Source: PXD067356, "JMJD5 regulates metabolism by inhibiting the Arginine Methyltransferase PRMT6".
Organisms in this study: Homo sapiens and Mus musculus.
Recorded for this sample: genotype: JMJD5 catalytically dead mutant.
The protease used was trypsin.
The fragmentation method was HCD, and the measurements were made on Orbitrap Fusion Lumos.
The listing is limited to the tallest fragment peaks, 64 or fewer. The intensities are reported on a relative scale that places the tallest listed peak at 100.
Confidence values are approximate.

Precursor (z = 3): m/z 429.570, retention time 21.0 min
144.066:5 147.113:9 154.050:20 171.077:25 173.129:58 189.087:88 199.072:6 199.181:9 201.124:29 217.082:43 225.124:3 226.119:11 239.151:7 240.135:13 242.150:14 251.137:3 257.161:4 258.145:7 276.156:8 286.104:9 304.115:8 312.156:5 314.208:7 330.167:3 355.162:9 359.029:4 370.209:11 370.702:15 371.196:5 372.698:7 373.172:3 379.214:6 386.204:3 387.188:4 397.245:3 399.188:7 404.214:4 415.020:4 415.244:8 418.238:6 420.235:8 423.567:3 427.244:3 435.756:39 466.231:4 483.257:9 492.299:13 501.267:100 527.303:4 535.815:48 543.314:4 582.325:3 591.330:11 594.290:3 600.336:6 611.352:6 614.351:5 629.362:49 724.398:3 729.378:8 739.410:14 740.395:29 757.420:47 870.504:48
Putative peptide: SESLIQKPQEK (99%)
Theoretical neutral mass: 1285.6878 Da
Intensity explained: 83%
Backbone bonds with an ion: 10 of 10
From protein: Tyrosine-protein phosphatase non-receptor type 13 (PTPN13, Q12923)
Neutral mass: 1285.688 Da
Peaks accounted for:
147.113: y1
173.129: int(SL-CO)
189.087: a2
199.072: b2-H2O
201.124: int(SL)
217.082: b2
226.119: int(PQ)
242.150: int(IQ)
251.137: y4++
257.161: int(QK)
258.145: y2-H2O
276.156: y2
286.104: b3-H2O
304.115: b3
312.156: int(ESL-H2O)
314.208: int(SLI)
330.167: int(ESL)
355.162: int(PQE)
370.209: y6-H2O++
370.702: y6-NH3++
379.214: y6++
386.204: y3-H2O
387.188: y3-NH3
399.188: b4-H2O
404.214: y3
423.567: precursor-H2O+++
427.244: y7-NH3++
435.756: y7++
483.257: y4-H2O
492.299: y8++
501.267: y4
527.303: y9-NH3++
535.815: y9++
591.330: y10-H2O++
600.336: y10++
611.352: y5-H2O
629.362: y5
739.410: y6-H2O
740.395: y6-NH3
757.420: y6
870.504: y7